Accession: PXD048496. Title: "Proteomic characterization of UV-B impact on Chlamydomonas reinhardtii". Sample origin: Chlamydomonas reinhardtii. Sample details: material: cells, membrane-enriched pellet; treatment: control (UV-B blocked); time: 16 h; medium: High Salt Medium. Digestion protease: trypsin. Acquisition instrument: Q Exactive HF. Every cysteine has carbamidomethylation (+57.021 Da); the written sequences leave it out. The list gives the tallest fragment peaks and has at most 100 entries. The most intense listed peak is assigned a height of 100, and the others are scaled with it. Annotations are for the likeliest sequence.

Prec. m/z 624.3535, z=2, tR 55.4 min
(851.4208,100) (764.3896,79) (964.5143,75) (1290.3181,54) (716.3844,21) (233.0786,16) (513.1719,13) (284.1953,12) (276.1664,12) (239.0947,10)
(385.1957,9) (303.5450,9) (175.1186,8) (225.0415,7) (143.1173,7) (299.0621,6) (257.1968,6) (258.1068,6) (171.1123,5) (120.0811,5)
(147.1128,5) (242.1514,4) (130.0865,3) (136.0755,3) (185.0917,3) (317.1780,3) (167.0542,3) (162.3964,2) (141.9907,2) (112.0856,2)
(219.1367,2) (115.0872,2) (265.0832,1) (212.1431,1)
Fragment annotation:
- 175.12: y1
- 276.17: y2
- 764.39: y6
- 851.42: y7
- 964.51: y8
- 171.11: b2
- 284.20: b3
- 143.12: a2
- 185.09: int. SP
- 112.09: immonium R-NH3
- 136.08: immonium Y
Sequence: GIILSPYLDTR [secure, 99%]
Calculated monoisotopic mass: 1246.6921 Da; Mass error: +0.2 ppm; Share of listed intensity explained: 61%; Cleavages seen: 6 of 10; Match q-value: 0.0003; Measured neutral mass: 1246.692 Da; Stretches of unproven order: G1-I2, P6-D9